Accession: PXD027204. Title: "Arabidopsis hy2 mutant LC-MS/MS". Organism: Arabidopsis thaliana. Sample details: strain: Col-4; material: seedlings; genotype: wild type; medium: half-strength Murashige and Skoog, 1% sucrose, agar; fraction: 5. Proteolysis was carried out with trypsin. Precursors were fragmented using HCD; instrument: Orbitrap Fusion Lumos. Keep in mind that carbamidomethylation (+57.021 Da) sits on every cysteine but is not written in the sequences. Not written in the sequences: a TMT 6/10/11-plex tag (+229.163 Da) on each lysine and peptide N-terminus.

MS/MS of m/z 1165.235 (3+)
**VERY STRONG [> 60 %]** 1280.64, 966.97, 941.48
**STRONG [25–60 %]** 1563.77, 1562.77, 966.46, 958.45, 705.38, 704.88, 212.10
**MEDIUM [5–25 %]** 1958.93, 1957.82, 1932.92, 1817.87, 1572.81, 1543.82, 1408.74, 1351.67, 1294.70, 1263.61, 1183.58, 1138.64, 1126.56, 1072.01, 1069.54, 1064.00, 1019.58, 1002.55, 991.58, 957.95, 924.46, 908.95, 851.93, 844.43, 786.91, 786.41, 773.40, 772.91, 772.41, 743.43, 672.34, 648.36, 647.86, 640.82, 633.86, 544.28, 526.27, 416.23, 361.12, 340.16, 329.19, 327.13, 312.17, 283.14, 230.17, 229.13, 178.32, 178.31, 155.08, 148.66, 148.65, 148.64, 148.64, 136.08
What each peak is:
ion	m/z
imm. Y	136.08
internal PG	155.08
internal PN	212.10
cleaved tag	230.17
internal PNA	283.14
y(3)-NH3	312.17
internal NDP	327.13
y(3)	329.19
internal NAPG	340.16
internal MND	361.12
y(4)	416.23
y(5)	544.28
y(13)++	640.82
b(8)++	647.86
b(8)++ isotope	648.36
y(6)	672.34
b(9)++	704.88
b(9)++ isotope	705.38
b(4)	743.43
y(7)	773.40
b(10)++	786.41
b(10)++ isotope	786.91
y(8)	844.43
b(11)++	851.93
b(12)++	908.95
y(9)-NH3	924.46
y(9)	941.48
b(13)-NH3++	957.95
b(13)-NH3++ isotope	958.45
b(13)++	966.46
b(13)++ isotope	966.97
a(6)	991.58
b(6)-NH3	1002.55
b(6)	1019.58
y(10)	1069.54
b(15)++	1072.01
y(11)	1126.56
y(12)	1183.58
y(13)-NH3	1263.61
y(13)	1280.64
b(8)	1294.70
y(14)	1351.67
b(9)	1408.74
y(16)	1562.77
y(16) isotope	1563.77
Peptide candidates:
1. VREELYFQNYMNDPNAPGGQPATQQSGPR	secure
Mods: only the fixed ones
Formula: C148[13C]4H230N43[15N]O49S
Matched intensity: 83%
Backbone bonds with an ion: 20 of 28
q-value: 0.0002
Precursor neutral mass: 3492.683 Da